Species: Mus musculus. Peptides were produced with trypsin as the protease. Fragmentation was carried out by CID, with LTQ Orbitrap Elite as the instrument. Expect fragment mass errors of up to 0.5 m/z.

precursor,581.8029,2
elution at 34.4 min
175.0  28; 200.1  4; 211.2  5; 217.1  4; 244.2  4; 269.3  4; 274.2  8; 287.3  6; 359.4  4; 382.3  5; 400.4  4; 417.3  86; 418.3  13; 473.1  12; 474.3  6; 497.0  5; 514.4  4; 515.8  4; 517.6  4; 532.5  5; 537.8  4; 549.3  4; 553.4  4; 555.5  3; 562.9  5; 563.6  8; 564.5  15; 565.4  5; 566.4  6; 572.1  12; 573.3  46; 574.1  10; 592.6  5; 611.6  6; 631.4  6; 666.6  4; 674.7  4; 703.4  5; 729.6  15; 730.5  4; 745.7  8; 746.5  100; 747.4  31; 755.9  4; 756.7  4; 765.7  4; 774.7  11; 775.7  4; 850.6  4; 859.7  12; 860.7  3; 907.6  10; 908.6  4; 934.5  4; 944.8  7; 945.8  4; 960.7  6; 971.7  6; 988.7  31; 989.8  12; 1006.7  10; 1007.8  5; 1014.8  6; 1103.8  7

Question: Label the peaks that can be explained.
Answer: y1 = 175.0, y3 = 417.3, y4 = 532.5, y6 = 703.4, y7 = 850.6, y8 = 907.6, y9 = 1006.7, b5 = 517.6, b6 = 631.4, b7 = 746.5, b8 = 859.7, b9 = 988.7, y2-NH3 = 287.3, y3-NH3 = 400.4, y4-H2O = 514.4, b7-NH3 = 729.6, b9-NH3 = 971.7, parent-H2O²⁺ = 573.3, y3 isotope = 418.3, b7-NH3 isotope = 730.5, b7 isotope = 747.4, b8 isotope = 860.7, y8 isotope = 908.6, b9 isotope = 989.8, y9 isotope = 1007.8

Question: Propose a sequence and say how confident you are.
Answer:
1. RVGFGNDLER (confident)

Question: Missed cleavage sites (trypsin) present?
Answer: Number missed: 1, directly after R1.